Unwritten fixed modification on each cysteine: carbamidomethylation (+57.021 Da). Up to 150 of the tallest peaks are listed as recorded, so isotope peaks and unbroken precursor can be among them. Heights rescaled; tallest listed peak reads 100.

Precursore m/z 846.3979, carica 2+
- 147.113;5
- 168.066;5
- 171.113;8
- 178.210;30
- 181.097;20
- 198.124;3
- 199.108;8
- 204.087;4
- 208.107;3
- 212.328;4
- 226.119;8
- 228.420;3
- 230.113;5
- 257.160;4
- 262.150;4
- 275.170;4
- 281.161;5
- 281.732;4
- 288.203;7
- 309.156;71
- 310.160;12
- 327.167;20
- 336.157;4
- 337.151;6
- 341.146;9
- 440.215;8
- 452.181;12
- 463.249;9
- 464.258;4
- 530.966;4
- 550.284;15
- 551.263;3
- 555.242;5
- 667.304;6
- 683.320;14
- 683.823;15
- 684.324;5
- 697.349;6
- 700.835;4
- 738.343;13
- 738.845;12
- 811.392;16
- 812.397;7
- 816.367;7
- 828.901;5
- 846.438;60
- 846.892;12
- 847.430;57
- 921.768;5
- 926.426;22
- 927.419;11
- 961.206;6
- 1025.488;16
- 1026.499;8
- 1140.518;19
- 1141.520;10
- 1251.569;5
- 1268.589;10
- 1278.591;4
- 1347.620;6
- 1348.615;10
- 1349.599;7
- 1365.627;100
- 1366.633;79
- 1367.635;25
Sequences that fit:
#1 PTQPQDVDNFSSTQK (prob. 99%)
Modifications: none
Chemical formula: C71H110N20O28
Theoretical neutral mass: 1690.7798 Da
Explained intensity: 69%
Cleavages seen: 12 of 14
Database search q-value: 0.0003
What each peak is: y12 = 1365.63 | y12 isotope = 1366.63 | b3-H2O = 309.16 | y12 2nd isotope = 1367.64 | y8 = 926.43 | b2-H2O = 181.10 | b3 = 327.17 | y10 = 1140.52 | y7 = 811.39 | y9 = 1025.49 | y12²⁺ isotope = 683.82 | y5 = 550.28 | y12²⁺ = 683.32 | y13-H2O²⁺ = 738.34 | b3-H2O isotope = 310.16 | y13-H2O²⁺ isotope = 738.85 | y10 isotope = 1141.52 | y11 = 1268.59 | y12-NH3 = 1348.62 | y4 = 463.25 | int PQD = 341.15 | a2 = 171.11 | int PQDV = 440.22 | y9 isotope = 1026.50 | b2 = 199.11 | int QP = 226.12 | y7 isotope = 812.40 | y6 = 697.35 | b6 = 667.30 | y12-H2O = 1347.62 | y12²⁺ 2nd isotope = 684.32 | int TQ = 230.11 | y1 = 147.11 | int PQDVD = 555.24 | y11-NH3 = 1251.57 | y2-H2O = 257.16 | y2 = 275.17 | int QP-CO = 198.12

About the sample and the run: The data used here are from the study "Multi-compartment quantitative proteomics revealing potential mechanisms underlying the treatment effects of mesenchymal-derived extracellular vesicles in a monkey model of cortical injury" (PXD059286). The sample analysed here came from Macaca mulatta. Recorded for this sample: material: depleted plasma; health: cortical injury of primary motor cortex; time: 14 days after injury (before second infusion). The digesting enzyme was trypsin. Which instrument and fragmentation? Orbitrap Fusion Lumos and HCD.